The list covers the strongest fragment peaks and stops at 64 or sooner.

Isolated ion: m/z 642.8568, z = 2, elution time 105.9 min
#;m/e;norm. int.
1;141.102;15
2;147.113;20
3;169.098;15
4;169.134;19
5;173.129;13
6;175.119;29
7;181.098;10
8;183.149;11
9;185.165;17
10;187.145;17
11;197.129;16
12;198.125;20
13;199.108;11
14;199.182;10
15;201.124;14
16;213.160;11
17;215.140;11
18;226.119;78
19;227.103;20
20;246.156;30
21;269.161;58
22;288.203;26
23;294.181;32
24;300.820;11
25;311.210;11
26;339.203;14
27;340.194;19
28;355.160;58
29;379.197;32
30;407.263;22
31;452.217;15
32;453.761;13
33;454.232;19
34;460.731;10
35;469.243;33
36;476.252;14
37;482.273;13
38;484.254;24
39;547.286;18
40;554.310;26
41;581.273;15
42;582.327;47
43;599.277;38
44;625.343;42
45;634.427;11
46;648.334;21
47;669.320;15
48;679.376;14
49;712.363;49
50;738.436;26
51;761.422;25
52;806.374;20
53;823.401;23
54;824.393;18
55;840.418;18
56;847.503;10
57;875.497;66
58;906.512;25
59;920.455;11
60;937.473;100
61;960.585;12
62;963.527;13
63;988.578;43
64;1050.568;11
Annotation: 175.119 is y1+ | 288.203 is y2+ | 554.310 is y4+ | 625.343 is y5+ | 738.436 is y6+ | 906.512 is y8+ | 453.761 is y8++ | 963.527 is y9+ | 482.273 is y9++ | 379.197 is b4+ | 476.252 is b5+ | 547.286 is b6+ | 181.098 is a2+ | 294.181 is a3+ | 226.119 is internal GPA | 339.203 is internal LGPA
Putative peptide: [Glu->pyro-Glu]-EPLGPALAHELR - 70%
Measured neutral mass: 1283.699 Da

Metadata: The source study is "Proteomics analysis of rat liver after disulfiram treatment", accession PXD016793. The origin of the sample is Rattus norvegicus. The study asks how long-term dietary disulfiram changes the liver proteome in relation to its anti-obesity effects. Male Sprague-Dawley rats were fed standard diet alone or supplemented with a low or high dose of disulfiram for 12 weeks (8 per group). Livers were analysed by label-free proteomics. Sample conditions: strain: Sprague-Dawley; material: liver; treatment: none (standard diet alone); dose: 0 mg/kg body weight; medium: standard diet; time: 12 weeks. Digest: trypsin. Fragmentation by HCD; spectra measured on Q Exactive.